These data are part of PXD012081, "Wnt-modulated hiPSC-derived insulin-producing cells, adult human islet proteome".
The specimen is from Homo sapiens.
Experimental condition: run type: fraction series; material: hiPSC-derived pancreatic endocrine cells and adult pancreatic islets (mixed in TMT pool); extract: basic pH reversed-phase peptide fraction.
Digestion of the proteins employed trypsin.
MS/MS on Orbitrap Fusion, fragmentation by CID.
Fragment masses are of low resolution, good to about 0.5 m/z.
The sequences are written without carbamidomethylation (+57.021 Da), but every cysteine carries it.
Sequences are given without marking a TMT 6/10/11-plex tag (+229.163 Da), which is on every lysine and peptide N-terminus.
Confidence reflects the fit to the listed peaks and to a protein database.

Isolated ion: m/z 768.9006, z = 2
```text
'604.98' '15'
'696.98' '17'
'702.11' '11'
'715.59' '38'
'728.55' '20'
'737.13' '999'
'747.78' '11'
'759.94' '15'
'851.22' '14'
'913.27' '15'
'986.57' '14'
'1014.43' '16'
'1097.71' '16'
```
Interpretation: GQCYLYM(ox)K
Est. probability: 90%
Mods: oxidation on M7
Molecular formula: C63[13C]8H111N13[15N]2O18S2
Precursor mass error: -1.0 ppm
Matched intensity: 0%
Backbone bonds with an ion: 0 of 7
From protein: Protein MAK16 homolog (MAK16, Q9BXY0)
Location: 59-66
Taxon: Homo sapiens
Residues the ladder does not order: G1-K8
Assignments: no ion series assigned